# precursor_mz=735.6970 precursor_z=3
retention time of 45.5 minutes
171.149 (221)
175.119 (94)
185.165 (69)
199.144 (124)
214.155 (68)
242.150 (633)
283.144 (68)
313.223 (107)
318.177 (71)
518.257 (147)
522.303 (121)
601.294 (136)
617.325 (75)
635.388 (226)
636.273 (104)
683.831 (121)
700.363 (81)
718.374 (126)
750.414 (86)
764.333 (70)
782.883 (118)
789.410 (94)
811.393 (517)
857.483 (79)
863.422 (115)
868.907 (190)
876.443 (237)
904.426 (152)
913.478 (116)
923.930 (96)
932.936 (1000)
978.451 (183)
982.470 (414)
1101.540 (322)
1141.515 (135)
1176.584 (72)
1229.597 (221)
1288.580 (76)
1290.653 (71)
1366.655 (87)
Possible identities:
- AGIVGADGPTHQGMYDIAYLR	high
Error: +0.3 ppm; Explained intensity: 65%; Source protein: 1-deoxy-D-xylulose-5-phosphate synthase (dxs, P73067); Protein's organism: Synechocystis sp.; Precursor neutral mass: 2204.069 Da
Annotated peaks:
ion	m/z
y1	175.119
a3	214.155
b3	242.150
y4	522.303
y5	635.388
y11++	683.831
y6	750.414
y13++	782.883
y14++	811.393
y15++	868.907
y16++	904.426
y7	913.478
y17-H2O++	923.930
y17++	932.936
y18++	982.470
y9	1101.540
y10	1229.597
y11	1366.655
Probably co-isolated: VVSQADARGEYLSGSQLDALSATVAEGNK, charge 4, m/z 734.87; its peaks: b2 199.144, y3 318.177, y5 518.257, y6 617.325, y7 718.374, y8 789.410, y9 876.443

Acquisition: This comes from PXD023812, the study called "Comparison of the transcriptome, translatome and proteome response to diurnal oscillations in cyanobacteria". The material is from Synechocystis sp. PCC 6803 substr. GT-I. Conditions of this sample: strain: PCC 6803 substrain GT-I; material: cells; medium: BG-11; setting: turbidostat photobioreactor, artificial day-night light regime, 7% CO2. Proteolysis: trypsin. Peptides were fragmented with HCD and the spectra were recorded on Q Exactive HF.